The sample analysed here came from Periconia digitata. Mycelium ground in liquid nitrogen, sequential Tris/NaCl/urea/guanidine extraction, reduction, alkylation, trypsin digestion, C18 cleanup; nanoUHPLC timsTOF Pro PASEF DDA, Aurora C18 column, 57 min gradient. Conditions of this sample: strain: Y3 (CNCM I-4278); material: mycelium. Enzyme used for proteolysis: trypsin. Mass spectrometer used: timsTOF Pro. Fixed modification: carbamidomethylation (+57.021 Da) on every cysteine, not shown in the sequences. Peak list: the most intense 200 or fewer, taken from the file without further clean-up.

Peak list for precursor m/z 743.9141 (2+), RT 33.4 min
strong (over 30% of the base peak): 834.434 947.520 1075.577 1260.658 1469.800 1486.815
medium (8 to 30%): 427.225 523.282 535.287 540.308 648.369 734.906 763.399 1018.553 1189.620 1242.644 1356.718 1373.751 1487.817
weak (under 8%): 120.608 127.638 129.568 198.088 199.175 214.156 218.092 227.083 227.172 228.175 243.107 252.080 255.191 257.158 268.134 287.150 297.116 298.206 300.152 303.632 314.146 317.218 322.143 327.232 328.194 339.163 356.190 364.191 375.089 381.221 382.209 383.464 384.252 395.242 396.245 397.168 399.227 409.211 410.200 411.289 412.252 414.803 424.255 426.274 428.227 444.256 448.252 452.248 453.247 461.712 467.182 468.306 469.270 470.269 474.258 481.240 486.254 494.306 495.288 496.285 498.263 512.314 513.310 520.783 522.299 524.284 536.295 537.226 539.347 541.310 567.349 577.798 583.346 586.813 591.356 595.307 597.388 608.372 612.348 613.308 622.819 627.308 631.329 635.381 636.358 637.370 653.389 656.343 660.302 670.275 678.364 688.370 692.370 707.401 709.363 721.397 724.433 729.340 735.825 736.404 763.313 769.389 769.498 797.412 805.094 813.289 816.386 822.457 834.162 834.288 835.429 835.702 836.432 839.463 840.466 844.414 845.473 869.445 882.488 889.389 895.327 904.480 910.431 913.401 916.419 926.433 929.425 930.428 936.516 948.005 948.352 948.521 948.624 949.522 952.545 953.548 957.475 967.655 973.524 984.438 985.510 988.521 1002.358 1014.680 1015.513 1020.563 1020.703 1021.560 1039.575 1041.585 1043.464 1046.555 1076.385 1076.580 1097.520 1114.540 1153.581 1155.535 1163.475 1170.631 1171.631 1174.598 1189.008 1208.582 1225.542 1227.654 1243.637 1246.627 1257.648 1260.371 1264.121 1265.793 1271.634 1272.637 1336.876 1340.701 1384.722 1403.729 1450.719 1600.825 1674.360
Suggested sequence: IIANGAIAN(+0.98)ISMGIK (confident)
Modified residues: deamidation on N9; Precursor error: -6.0 ppm; Protein match: Uncharacterized protein (PDIGIT_LOCUS11428, A0A9W4XRT3); Location: 161-175; Species: Periconia digitata
Annotation:
- 1486.82: precursor
- 834.43: y8
- 1260.66: y13
- 947.52: y9
- 1075.58: y11
- 763.40: y7
- 1189.62: y12
- 1018.55: y10
- 1487.82: precursor 13C
- 1242.64: y13-H2O
- 540.31: b6
- 1356.72: y14-NH3
- 1373.75: y14
- 523.28: b6-NH3
- 535.29: y5
- 648.37: y6
- 734.91: precursor-H2O²⁺
- 653.39: b7
- 1243.64: y13-H2O 13C
- 512.31: a6
- 948.52: y9 13C
- 636.36: b7-NH3
- 412.25: b4
- 452.25: b5-NH3
- 595.31: y12²⁺
- 382.21: y7²⁺
- 724.43: b8
- 317.22: y3
- 298.21: b3
- 448.25: y4
- 1076.58: y11 13C
- 469.27: b5
- 227.17: b2
- 524.28: b6-NH3 13C
- 839.46: b9
- 1021.56: b11-H2O
- 707.40: b8-NH3
- 536.30: y5 13C
- 541.31: b6 13C
- 522.30: b6-H2O
- 474.26: y9²⁺
- 356.19: internal-IANG
- 678.36: y14-H2O²⁺
- 840.47: b9 13C
- 635.38: b7-H2O
- 243.11: internal-ANG
- 1039.58: b11
- 314.15: internal-ANGA
- 952.55: b10
- 1340.70: b14
- 470.27: b5 13C
- 228.18: b2 13C
- 953.55: b10 13C
- 453.25: b5-NH3 13C
- 1153.58: b12-NH3
- 300.15: internal-IAN(+0.98)
- 1227.65: b13
- 409.21: y8-NH3²⁺
- 949.52: y9 13C2
- 1170.63: b12